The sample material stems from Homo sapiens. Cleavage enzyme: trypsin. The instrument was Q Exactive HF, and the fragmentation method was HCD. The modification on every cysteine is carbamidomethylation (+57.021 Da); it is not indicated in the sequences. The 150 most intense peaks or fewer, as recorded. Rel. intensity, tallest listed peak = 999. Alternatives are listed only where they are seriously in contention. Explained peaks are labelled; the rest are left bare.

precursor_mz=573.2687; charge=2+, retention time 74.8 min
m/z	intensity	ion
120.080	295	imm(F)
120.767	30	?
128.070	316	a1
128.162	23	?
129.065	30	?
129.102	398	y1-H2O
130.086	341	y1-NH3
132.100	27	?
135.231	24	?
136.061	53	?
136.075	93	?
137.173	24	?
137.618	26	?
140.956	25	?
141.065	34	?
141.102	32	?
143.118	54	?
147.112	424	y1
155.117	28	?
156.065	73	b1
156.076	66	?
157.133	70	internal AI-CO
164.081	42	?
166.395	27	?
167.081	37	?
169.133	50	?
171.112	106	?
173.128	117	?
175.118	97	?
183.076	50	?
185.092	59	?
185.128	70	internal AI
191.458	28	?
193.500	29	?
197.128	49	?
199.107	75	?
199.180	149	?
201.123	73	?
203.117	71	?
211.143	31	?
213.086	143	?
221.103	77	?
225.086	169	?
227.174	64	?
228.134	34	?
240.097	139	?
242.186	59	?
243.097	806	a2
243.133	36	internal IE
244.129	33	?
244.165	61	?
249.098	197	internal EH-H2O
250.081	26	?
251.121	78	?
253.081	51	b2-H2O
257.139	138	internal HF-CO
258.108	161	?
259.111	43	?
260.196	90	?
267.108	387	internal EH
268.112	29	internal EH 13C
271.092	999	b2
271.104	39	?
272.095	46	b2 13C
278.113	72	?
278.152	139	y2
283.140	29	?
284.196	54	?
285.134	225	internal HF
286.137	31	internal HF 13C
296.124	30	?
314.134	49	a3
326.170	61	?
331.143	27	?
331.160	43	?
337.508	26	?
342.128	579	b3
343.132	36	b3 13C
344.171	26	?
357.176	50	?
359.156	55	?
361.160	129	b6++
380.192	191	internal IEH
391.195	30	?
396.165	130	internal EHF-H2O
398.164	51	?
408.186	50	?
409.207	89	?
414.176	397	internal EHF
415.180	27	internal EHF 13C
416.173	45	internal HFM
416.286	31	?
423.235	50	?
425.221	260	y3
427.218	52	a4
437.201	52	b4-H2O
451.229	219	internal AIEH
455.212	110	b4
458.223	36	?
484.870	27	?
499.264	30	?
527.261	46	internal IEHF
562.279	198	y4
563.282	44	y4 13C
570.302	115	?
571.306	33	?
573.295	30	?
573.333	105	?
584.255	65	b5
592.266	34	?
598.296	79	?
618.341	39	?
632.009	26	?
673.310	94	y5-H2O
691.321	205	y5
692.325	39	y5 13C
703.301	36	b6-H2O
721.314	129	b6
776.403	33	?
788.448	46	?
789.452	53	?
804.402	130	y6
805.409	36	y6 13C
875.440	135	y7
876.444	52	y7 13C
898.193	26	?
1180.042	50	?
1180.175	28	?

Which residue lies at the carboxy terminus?
Lysine (K)

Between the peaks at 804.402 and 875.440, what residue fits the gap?
Between the peaks lies a gap of 71.038, matching alanine (A), for which the residue mass is 71.037.

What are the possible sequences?
(+26.02)-EDAIEHFMK - very likely

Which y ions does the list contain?
y1, y2, y3, y4, y5, y6 and y7.